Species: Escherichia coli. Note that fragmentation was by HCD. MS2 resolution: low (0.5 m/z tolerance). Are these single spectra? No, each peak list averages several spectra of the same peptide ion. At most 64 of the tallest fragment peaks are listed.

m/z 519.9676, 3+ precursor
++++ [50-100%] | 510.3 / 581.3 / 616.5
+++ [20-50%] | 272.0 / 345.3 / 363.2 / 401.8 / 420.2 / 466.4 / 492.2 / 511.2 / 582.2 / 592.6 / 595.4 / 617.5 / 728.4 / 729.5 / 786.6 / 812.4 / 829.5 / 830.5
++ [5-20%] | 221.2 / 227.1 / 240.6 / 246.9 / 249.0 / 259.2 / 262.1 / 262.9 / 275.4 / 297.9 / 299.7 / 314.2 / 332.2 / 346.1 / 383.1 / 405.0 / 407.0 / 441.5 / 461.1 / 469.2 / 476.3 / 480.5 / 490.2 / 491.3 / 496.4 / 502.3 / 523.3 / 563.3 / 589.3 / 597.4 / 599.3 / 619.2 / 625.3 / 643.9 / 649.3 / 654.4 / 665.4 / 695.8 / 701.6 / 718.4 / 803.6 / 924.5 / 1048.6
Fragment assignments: y2 +SR (262.1); y3 +T (363.2); y4 +F (510.3); y5 +A (581.3); y6 +F (728.4); y7 +T (829.5); b6 (729.5); b7 +T (830.5); b9 +FA (1048.6); y4-H2O (492.2); y5-H2O (563.3); b8-H2O(2+) (480.5); y5 isotope (582.2)
First choice: KVWPVL(+6)TFAFTSR (0.99)
Molecular formula: C70[13C]6H114N18O17 | Calculated monoisotopic mass: 1556.8811 Da | Intensity explained: 35% | Backbone bonds with an ion: 6 of 12 | Species: Escherichia coli